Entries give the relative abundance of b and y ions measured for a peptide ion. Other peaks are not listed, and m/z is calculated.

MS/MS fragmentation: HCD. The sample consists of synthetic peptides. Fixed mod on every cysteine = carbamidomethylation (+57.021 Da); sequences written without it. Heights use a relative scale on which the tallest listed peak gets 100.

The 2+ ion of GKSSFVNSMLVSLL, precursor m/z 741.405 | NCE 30
1237.625; 71 [b12] / 1150.593; 60 [b11] / 1051.524; 86 [b10] /
938.440; 48 [b9] / 720.367; 22 [b7] / 619.316; 30 [b12++] /
606.325; 52 [b6] / 332.218; 30 [y3] / 245.186; 100 [y2] /
186.124; 22 [b2] / 132.102; 48 [y1]

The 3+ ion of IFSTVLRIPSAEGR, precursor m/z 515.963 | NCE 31
930.577; 1 [b8] / 817.493; 1 [b7] / 729.389; 2 [y7] /
716.899; 35 [y13++] / 657.874; 1 [b12++] / 643.365; 100 [y12++] /
616.305; 5 [y6] / 599.849; 11 [y11++] / 549.325; 6 [y10++] /
519.252; 1 [y5] / 499.791; 6 [y9++] / 443.249; 1 [y8++] /
432.220; 1 [y4] / 409.250; 1 [b7++] / 361.183; 1 [y3] /
348.192; 1 [b3] / 308.656; 1 [y6++] / 261.160; 8 [b2] /
232.140; 5 [y2] / 175.119; 1 [y1]

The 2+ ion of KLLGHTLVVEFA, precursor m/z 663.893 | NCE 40
1090.662; 17 [b10] / 961.619; 14 [b9] / 862.551; 53 [b8] /
763.482; 38 [b7] / 650.398; 24 [b6] / 549.351; 21 [b5] /
481.313; 10 [b9++] / 431.779; 37 [b8++] / 382.245; 54 [b7++] /
325.703; 28 [b6++] / 242.186; 19 [b2] / 237.123; 100 [y2]

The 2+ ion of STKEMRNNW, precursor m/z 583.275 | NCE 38
977.462; 43 [y7] / 961.452; 10 [b8] / 849.367; 100 [y6] /
847.409; 6 [b7] / 733.366; 4 [b6] / 720.325; 55 [y5] /
589.284; 11 [y4] / 489.235; 11 [y7++] / 481.230; 7 [b8++] /
446.225; 6 [b4] / 205.097; 7 [y1] / 189.087; 7 [b2] /
159.095; 29 [W immonium]

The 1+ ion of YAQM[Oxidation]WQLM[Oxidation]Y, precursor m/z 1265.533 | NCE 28
1084.459; 54 [b8] / 1031.432; 16 [y7] / 937.424; 100 [b7] /
903.374; 18 [y6] / 824.340; 100 [b6] / 756.339; 45 [y5] /
696.281; 75 [b5] / 570.259; 22 [y4] / 510.202; 80 [b4] /
442.201; 41 [y3] / 363.166; 43 [b3] / 329.117; 23 [y2]

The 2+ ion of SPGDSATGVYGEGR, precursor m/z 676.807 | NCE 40
1168.523; 53 [y12] / 1111.501; 24 [y11] / 996.474; 52 [y10] /
909.442; 30 [y9] / 838.405; 80 [y8] / 737.358; 62 [y7] /
680.336; 18 [y6] / 616.257; 11 [b7] / 581.268; 43 [y5] /
418.204; 22 [y4] / 361.183; 19 [y3] / 357.140; 37 [b4] /
242.114; 73 [b3] / 232.140; 50 [y2] / 185.092; 82 [b2] /
175.119; 100 [y1]

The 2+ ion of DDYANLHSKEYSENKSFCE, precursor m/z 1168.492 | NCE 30
1507.637; 13 [y12] / 1336.580; 21 [b11] / 1292.510; 15 [y10] /
1173.517; 21 [b10] / 1163.467; 27 [y9] / 1110.979; 50 [y18++] /
1094.966; 73 [b18++] / 1053.465; 100 [y17++] / 1044.474; 39 [b9] /
1014.950; 75 [b17++] / 1000.404; 37 [y8] / 971.934; 32 [y16++] /
941.416; 81 [b16++] / 936.415; 36 [y15++] / 916.380; 35 [b8] /
913.372; 15 [y7] / 897.900; 90 [b15++] / 879.394; 24 [y14++] /
833.853; 17 [b14++] / 829.348; 69 [b7] / 822.852; 36 [y13++] /
784.329; 47 [y6] / 692.289; 49 [b6] / 670.286; 50 [y5] /
579.205; 35 [b5] / 542.192; 18 [y4] / 465.162; 33 [b4] /
455.159; 22 [y3] / 394.124; 57 [b3] / 308.091; 72 [y2]

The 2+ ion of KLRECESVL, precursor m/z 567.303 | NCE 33
1005.503; 12 [y8] / 1002.504; 30 [b8] / 903.435; 56 [b7] /
892.419; 10 [y7] / 816.403; 27 [b6] / 687.361; 3 [b5] /
527.330; 4 [b4] / 501.755; 58 [b8++] / 452.221; 100 [b7++] /
408.705; 20 [b6++] / 398.287; 5 [b3] / 344.184; 4 [b5++] /
242.186; 2 [b2] / 231.170; 14 [y2] / 132.102; 25 [y1]

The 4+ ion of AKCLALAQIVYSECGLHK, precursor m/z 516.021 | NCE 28
1205.598; 8 [y10] / 1092.514; 32 [y9] / 993.446; 80 [y8] /
969.555; 8 [b9] / 856.471; 45 [b8] / 830.383; 65 [y7] /
759.393; 8 [y13++] / 743.350; 28 [y6] / 728.412; 30 [b7] /
702.851; 31 [y12++] / 667.332; 30 [y11++] / 657.375; 65 [b6] /
614.308; 39 [y5] / 603.303; 83 [y10++] / 546.761; 76 [y9++] /
544.291; 62 [b5] / 497.227; 100 [y8++] / 473.254; 22 [b4] /
454.277; 11 [y4] / 428.739; 14 [b8++] / 415.695; 24 [y7++] /
364.710; 12 [b7++] / 329.191; 9 [b6++] / 284.172; 16 [y2] /
200.139; 24 [b2] / 147.113; 44 [y1]

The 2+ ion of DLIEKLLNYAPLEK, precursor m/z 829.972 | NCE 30
1430.825; 1 [y12] / 1383.788; 1 [b12] / 1317.741; 10 [y11] /
1188.699; 15 [y10] / 1173.651; 14 [b10] / 1102.614; 5 [b9] /
1060.604; 34 [y9] / 947.520; 35 [y8] / 939.551; 6 [b8] /
834.436; 33 [y7] / 825.508; 16 [b7] / 772.458; 12 [y13++] /
720.393; 15 [y6] / 715.916; 20 [y12++] / 712.424; 28 [b6] /
659.374; 20 [y11++] / 635.856; 2 [b11++] / 599.340; 7 [b5] /
594.853; 17 [y10++] / 587.329; 4 [b10++] / 557.329; 24 [y5] /
551.811; 3 [b9++] / 486.292; 100 [y4] / 471.245; 17 [b4] /
389.239; 5 [y3] / 342.202; 26 [b3] / 276.155; 17 [y2] /
229.118; 33 [b2] / 147.113; 11 [y1]

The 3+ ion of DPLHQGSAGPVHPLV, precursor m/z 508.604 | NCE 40
1059.522; 5 [b11] / 933.515; 5 [y10] / 863.401; 12 [b9] /
806.379; 4 [b8] / 789.462; 15 [y8] / 735.342; 30 [b7] /
661.403; 35 [y6] / 648.310; 28 [b6] / 599.820; 4 [y12++] /
591.289; 20 [b5] / 564.350; 14 [y5] / 465.282; 42 [y4] /
463.230; 39 [b4] / 432.204; 4 [b9++] / 403.693; 6 [b8++] /
368.175; 16 [b7++] / 359.716; 6 [y7++] / 331.205; 22 [y6++] /
328.223; 100 [y3] / 326.171; 8 [b3] / 324.659; 19 [b6++] /
296.148; 8 [b5++] / 231.170; 35 [y2] / 213.087; 25 [b2] /
118.086; 38 [y1]

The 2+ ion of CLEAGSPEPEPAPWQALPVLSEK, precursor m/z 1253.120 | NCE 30
1887.985; 12 [y17] / 1833.848; 1 [b17] / 1790.932; 1 [y16] /
1661.890; 24 [y15] / 1564.837; 1 [y14] / 1435.794; 34 [y13] /
1338.742; 3 [y12] / 1267.704; 36 [y11] / 1238.536; 9 [b12] /
1070.446; 9 [b10] / 1052.042; 1 [y20++] / 1016.523; 1 [y19++] /
988.012; 8 [y18++] / 984.572; 5 [y9] / 944.496; 29 [y17++] /
856.514; 14 [y8] / 844.351; 15 [b8] / 831.448; 28 [y15++] /
785.477; 15 [y7] / 718.401; 10 [y13++] / 715.308; 1 [b7] /
672.393; 100 [y6] / 634.356; 4 [y11++] / 618.255; 23 [b6] /
575.340; 2 [y5] / 531.223; 7 [b5] / 476.271; 17 [y4] /
474.202; 13 [b4] / 403.165; 25 [b3] / 363.187; 21 [y3] /
276.155; 4 [y2] / 274.122; 17 [b2] / 147.113; 4 [y1]

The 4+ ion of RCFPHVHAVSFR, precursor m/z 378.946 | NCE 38
952.511; 1 [y8] / 815.452; 6 [y7] / 797.388; 42 [b6] /
716.384; 19 [y6] / 698.319; 41 [b5] / 579.325; 20 [y5] /
561.260; 9 [b4] / 508.288; 27 [y4] / 503.245; 1 [b8++] /
476.759; 2 [y8++] / 467.727; 10 [b7++] / 464.207; 48 [b3] /
409.219; 100 [y3] / 408.230; 1 [y7++] / 399.197; 7 [b6++] /
358.696; 6 [y6++] / 349.663; 50 [b5++] / 322.187; 18 [y2] /
317.139; 35 [b2] / 312.154; 3 [b7+++] / 290.166; 4 [y5++] /
281.134; 3 [b4++] / 175.119; 52 [y1]